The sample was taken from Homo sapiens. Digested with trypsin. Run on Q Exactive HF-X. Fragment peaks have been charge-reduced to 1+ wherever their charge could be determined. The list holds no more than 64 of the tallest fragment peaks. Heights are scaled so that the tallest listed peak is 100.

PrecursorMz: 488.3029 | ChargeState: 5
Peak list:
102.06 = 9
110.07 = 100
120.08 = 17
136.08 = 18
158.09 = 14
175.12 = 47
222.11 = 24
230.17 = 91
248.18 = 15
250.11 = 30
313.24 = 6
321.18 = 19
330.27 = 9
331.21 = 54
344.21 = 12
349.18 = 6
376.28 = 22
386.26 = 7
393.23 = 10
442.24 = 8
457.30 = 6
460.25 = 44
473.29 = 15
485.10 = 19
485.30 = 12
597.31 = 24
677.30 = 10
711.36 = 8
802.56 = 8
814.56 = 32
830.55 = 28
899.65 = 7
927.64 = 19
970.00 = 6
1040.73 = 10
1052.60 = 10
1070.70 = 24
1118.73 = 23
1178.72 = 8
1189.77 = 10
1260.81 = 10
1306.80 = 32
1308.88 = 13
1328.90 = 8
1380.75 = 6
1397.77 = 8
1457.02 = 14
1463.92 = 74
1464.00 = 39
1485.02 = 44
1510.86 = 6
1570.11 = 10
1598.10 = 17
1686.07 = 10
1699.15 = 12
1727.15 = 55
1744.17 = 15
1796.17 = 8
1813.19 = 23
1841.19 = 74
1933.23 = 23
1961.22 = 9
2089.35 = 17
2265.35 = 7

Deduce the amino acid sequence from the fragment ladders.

A neutral mass of 2436.478 Da follows from the precursor at m/z 488.3029 with charge 5+.

y series, C-terminal residue first, counted from water plus a proton (19.018):
y1 175.12: +156.10 = R
y(n) 331.21: +156.09 = a gap, perhaps R, or G + V
y(n) 460.25: +129.04 = E
y(n) 597.31: +137.06 = H
y(n) 711.36: +114.05 = N
y(n) 1397.77: +686.41 = an unassigned stretch
y(n) 1510.86: +113.09 = L/I
The last y ion falls 926.63 short of MH+, which corresponds to an unassigned stretch

The b ladder begins at 1.007 (a proton) and is read from the N-terminus:
b1 344.21: +343.20 = N with the terminal +229.16
b2 457.30: +113.09 = L/I
b3 814.56: +357.26 = K(+229.16)
b4 927.64: +113.08 = L/I
b5 1040.73: +113.09 = L/I
b7 1485.02: +444.29 = a gap, perhaps K(+229.16) + S
b8 1598.10: +113.08 = L/I
b9 1727.15: +129.05 = E
b10 1841.19: +114.04 = N

From these steps alone: [+229.1629]-NLK[+229.1629]LL[444.29 Da]LENHE[156.09 Da]R. Leu and Ile weigh the same, so both are written L.

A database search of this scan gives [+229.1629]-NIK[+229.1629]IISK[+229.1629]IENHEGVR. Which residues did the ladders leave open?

SK[+229.1629] accounts for the 444.29 gap (calc. 444.290).
GV accounts for the 156.09 gap (calc. 156.090).
Total: 2436.479 Da calculated, 2436.478 Da from the precursor.

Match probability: 99%
Fragment ions:
  102.06 immonium E
  110.07 immonium H
  158.09 y1-NH3
  175.12 y1
  230.17 intact tag
  331.21 y3
  344.21 b1
  442.24 y4-H2O
  457.30 b2
  460.25 y4
  597.31 y5
  711.36 y6
  814.56 b3
  899.65 a4
  927.64 b4
  1040.73 b5
  1380.75 y10-NH3
  1397.77 y10
  1457.02 a7
  1485.02 b7
  1510.86 y11
  1570.11 a8
  1598.10 b8
  1699.15 a9
  1727.15 b9
  1813.19 a10
  1841.19 b10
  1961.22 b11-NH3